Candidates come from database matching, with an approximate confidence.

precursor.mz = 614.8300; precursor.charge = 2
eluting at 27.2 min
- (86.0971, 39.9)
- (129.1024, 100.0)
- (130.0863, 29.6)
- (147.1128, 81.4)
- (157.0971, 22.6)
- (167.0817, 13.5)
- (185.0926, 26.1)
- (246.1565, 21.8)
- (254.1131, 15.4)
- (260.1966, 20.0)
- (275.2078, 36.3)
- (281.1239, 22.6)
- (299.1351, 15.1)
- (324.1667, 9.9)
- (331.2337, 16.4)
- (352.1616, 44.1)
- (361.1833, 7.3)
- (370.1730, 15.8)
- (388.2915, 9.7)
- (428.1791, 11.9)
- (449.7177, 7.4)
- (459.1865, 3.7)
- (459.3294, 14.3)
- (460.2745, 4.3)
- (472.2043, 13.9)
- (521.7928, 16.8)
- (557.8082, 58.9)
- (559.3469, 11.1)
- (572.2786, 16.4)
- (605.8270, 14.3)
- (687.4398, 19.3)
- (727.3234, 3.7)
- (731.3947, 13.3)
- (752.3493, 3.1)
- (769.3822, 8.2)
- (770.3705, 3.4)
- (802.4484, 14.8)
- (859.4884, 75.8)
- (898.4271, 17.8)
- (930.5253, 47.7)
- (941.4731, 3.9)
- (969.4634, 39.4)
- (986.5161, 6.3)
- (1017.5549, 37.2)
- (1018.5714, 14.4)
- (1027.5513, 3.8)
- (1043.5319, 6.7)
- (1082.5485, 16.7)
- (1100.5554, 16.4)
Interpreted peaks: none
Call: unknown
Observed mass: 1227.645 Da

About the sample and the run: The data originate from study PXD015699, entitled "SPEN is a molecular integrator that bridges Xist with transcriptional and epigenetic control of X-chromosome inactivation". The sample was sourced from Mus musculus. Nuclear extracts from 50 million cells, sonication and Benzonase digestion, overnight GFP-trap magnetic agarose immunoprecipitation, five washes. The sample: material: nuclear extract; extract: GFP-trap immunoprecipitate. Digestion enzyme: trypsin. Data were collected with HCD fragmentation on Q Exactive HF-X.